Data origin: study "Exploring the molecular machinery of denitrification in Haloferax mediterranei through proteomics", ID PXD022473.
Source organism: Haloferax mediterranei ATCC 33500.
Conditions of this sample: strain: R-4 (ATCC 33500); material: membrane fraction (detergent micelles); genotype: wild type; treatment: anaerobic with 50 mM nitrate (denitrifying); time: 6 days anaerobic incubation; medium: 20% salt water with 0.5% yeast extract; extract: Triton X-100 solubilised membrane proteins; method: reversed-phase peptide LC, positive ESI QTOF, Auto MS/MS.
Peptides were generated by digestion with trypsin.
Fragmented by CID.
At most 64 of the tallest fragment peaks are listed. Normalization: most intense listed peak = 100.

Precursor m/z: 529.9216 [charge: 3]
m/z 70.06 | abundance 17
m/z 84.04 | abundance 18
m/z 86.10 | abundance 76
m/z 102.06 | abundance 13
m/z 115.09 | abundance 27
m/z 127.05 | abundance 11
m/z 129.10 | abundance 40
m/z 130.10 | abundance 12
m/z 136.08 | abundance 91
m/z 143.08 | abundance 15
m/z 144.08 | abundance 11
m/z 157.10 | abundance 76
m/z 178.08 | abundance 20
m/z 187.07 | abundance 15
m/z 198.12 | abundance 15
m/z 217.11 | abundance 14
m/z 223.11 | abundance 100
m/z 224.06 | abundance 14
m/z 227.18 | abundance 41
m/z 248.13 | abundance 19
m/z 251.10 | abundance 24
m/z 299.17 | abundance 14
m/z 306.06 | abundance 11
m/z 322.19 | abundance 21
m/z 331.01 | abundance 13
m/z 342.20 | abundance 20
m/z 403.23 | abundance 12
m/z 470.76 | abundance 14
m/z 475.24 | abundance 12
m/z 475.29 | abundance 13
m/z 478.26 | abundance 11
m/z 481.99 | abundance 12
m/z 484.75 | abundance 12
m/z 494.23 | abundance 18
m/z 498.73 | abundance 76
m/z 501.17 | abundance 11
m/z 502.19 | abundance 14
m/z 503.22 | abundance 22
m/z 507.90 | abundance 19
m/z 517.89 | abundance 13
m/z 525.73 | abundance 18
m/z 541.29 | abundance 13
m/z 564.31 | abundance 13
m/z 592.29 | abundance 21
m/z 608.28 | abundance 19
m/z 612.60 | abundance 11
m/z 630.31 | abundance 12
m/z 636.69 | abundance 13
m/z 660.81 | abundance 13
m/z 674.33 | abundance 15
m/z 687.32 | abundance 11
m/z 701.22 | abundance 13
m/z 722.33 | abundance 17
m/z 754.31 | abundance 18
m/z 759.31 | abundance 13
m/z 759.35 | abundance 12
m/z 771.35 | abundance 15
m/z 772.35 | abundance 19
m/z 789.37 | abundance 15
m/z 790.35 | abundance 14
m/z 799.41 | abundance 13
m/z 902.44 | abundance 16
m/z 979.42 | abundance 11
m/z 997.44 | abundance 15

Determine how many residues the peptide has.
The peptide has 13 residues.

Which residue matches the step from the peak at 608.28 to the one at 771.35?
The residue mass of tyrosine (Y) is 163.06, which matches the gap of 163.07.

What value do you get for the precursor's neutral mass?
1586.743 Da, calculated as (m/z − 1.00728) × 3.

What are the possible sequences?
{"SYIDLPQYNGDFR": "very strong"}

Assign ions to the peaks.
y2 322.19 | y4 494.23 | y5 608.28 | y6 771.35 | y8^2 498.73 | b2 251.10 | b5 592.29 | y6-NH3 754.31 | y8-NH3 979.42 | y11-NH3^2 660.81 | b7-H2O 799.41 | a2 223.11 | IDL internal 342.20 | imm(P) 70.06 | imm(Q-NH3) 84.04 | imm(L/I) 86.10 | imm(Y) 136.08

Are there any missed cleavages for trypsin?
No.